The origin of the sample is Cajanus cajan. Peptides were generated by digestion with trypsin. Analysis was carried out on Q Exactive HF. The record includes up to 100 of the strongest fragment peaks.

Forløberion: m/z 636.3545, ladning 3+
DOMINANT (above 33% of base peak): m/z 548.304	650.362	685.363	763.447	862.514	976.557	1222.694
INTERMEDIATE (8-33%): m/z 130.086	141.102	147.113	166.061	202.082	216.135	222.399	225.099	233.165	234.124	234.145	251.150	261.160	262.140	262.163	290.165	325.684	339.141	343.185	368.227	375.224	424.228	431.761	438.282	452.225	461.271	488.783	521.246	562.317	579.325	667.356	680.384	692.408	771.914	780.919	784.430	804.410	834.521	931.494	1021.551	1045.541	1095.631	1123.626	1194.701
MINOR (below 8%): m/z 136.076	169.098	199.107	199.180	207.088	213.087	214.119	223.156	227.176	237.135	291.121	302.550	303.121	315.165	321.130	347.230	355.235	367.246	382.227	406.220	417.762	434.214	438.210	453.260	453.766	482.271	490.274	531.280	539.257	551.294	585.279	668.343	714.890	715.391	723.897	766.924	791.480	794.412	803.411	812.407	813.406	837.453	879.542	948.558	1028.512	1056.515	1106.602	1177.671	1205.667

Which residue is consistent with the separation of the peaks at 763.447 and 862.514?
They sit 99.067 apart, and that matches valine (V) (residue mass 99.068).

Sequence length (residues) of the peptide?
17 amino acid residues.

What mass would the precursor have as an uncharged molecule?
1906.042 Da, where the mass equals 3 times (m/z − 1.00728).

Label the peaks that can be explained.
y1-NH3 = 130.086 | a2 = 141.102 | y1 = 147.113 | b2 = 169.098 | int. SN = 202.082 | int. HS-H2O = 207.088 | int. PD = 213.087 | int. VN = 214.119 | y2-H2O = 216.135 | int. HS = 225.099 | y2 = 234.145 | int. VH = 237.135 | int. SNI = 315.165 | int. HSN-H2O = 321.130 | b6^2 = 325.684 | int. HSN = 339.141 | y6^2 = 343.185 | y3 = 347.230 | int. PIR = 367.246 | b7^2 = 382.227 | b8^2 = 431.761 | int. VHSN = 438.210 | b4 = 438.282 | int. HSNI = 452.225 | y4 = 461.271 | int. IRPD = 482.271 | b9^2 = 488.783 | y5-NH3 = 531.280 | y5 = 548.304 | b10^2 = 562.317 | int. PIRPD = 579.325 | b6 = 650.362 | y6-H2O = 667.356 | y6-NH3 = 668.343 | b12^2 = 680.384 | y6 = 685.363 | int. PIRPDI = 692.408 | b13-H2O^2 = 714.890 | b13^2 = 723.897 | b7 = 763.447 | b14-H2O^2 = 771.914 | b14^2 = 780.919 | y7 = 784.430 | a8 = 834.521 | b15^2 = 837.453 | b8 = 862.514 | y8 = 931.494 | a9 = 948.558 | b9 = 976.557 | y9-NH3 = 1028.512 | y9 = 1045.541 | a10 = 1095.631 | b10-NH3 = 1106.602 | b10 = 1123.626 | a11 = 1194.701 | b11-NH3 = 1205.667 | b11 = 1222.694

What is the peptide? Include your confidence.
APIRPDIVNFVHSNISK
Assignment confidence: 99%

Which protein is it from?
60S ribosomal protein L4-1 (KK1_003324, A0A151SQG5), residues 32 to 48.

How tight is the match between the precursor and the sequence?
By calculation the m/z is 636.3548, which means an error of -0.4 ppm.

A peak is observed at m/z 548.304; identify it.
m/z 548.304 is due to y5, that is, the last 5 residues (SNISK), charge 1+.